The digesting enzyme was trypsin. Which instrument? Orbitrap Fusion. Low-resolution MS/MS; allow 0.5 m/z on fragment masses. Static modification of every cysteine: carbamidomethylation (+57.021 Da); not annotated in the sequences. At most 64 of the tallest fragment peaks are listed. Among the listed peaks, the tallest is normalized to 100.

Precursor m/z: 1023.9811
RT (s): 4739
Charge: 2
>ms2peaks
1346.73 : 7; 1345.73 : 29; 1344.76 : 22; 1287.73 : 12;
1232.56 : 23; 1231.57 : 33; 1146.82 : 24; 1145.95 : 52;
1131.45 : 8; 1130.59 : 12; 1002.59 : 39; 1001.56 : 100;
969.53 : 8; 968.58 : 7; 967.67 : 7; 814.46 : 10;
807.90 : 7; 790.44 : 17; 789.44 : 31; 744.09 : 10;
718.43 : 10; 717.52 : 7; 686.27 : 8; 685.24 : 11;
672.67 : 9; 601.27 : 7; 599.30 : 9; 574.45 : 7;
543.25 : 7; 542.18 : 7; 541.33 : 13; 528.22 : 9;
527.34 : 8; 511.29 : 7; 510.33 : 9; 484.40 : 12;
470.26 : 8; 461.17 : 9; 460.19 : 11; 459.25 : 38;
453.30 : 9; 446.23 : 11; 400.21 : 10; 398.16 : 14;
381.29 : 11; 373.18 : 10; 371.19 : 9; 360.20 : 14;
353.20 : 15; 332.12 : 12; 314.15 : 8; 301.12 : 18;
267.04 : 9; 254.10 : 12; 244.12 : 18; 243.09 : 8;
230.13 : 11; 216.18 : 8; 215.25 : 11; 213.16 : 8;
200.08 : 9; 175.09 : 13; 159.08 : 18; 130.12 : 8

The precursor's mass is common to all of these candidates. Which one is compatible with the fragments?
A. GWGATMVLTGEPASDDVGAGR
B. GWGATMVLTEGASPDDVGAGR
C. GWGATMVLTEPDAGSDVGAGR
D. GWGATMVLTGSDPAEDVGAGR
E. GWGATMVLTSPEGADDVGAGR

Answer: C (GWGATMVLTEPDAGSDVGAGR).

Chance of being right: 99%
Peak assignments: 175.09 (y1), 360.20 (y4), 459.25 (y5), 574.45 (y6), 718.43 (y8), 789.44 (y9), 1001.56 (y11), 1130.59 (y12), 1231.57 (y13), 1344.76 (y14), 244.12 (b2), 301.12 (b3), 685.24 (b7-H2O), 159.08 (immonium W), 460.19 (y5 M+1), 790.44 (y9 M+1), 1002.59 (y11 M+1), 1131.45 (y12 M+1), 1232.56 (y13 M+1)